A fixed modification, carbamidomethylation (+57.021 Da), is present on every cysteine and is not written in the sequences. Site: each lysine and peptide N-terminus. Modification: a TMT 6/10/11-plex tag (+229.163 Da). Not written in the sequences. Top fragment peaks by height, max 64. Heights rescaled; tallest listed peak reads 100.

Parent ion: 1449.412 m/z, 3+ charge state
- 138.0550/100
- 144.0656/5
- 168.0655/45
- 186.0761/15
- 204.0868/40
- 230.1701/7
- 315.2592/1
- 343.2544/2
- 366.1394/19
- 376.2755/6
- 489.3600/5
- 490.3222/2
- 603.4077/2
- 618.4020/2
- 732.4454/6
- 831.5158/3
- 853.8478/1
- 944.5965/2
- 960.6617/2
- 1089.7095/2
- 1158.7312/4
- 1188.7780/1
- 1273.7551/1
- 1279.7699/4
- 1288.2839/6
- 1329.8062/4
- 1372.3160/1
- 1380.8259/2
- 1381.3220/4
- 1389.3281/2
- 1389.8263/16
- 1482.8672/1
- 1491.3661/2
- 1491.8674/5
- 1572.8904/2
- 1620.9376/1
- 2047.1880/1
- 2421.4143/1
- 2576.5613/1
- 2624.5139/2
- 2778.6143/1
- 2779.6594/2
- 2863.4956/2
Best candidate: IFLKEVNDTLLVNELK carrying about 1769 Da of N-glycan of unsettled composition, taking the precursor as the M+2 isotope peak
Confidence: 90%
Other candidates: none in contention
Neutral mass: 4345.214 Da
Peak identities:
mz,ion
138.0550,HexNAc fragment
144.0656,HexNAc fragment
168.0655,HexNAc-2H2O
186.0761,HexNAc-H2O
204.0868,HexNAc
230.1701,tag ion
315.2592,a1
343.2544,b1
366.1394,HexHexNAc
376.2755,y1
489.3600,y2
490.3222,b2
603.4077,b3
618.4020,y3
732.4454,y4
831.5158,y5
944.5965,y6
960.6617,b4
1089.7095,b5
1158.7312,y8
1188.7780,b6
1273.7551,y9
1288.2839,Y0++
1389.8263,Y1++
1491.3661,Y2++
1491.8674,Y2++ M+1

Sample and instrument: Derived from Homo sapiens. Recorded for this sample: material: lung tissue; clinical group: never-smoker lung adenocarcinoma without EGFR or ALK alteration; extract: tryptic peptides, high-pH reversed-phase fraction, global proteome; fraction: 17. The protein sample was treated with trypsin for digestion. Acquisition: HCD on Q Exactive.